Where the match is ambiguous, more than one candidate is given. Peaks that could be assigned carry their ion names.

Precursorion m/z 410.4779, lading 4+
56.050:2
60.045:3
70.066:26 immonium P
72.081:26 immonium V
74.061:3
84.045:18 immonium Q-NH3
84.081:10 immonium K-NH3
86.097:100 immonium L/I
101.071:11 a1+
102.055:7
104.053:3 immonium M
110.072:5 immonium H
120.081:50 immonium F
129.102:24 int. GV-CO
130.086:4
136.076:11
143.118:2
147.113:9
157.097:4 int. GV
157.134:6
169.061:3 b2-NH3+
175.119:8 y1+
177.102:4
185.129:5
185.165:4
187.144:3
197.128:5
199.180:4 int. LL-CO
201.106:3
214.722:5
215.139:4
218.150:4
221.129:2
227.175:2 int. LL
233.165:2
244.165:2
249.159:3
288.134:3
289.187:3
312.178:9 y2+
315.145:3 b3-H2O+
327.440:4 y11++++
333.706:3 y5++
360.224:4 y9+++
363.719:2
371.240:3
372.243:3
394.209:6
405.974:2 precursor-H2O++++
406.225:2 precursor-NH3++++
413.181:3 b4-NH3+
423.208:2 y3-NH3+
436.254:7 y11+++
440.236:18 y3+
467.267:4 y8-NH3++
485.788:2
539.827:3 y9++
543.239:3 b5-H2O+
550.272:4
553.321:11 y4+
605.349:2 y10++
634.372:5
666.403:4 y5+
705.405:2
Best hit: QGFPMKQGVLLQHR, 0.99
Matched intensity: 75%
Measured neutral mass: 1637.882 Da
Residues whose order the peaks leave open: Q1-F3, K6-V9

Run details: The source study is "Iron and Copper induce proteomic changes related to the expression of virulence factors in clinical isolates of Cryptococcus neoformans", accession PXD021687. The biological material was derived from Cryptococcus neoformans VNI. The study asks how combined iron and copper exposure changes the cytoplasmic proteome of two clinical isolates of Cryptococcus neoformans var. grubii VNI with high and low pathogenicity. Each isolate was grown in minimal medium with or without 50 µM iron plus 500 µM copper, in four biological replicates, and the conditions were compared by label-free quantitative proteomics. The digestion used trypsin. Measurements were performed with Q Exactive HF as the instrument.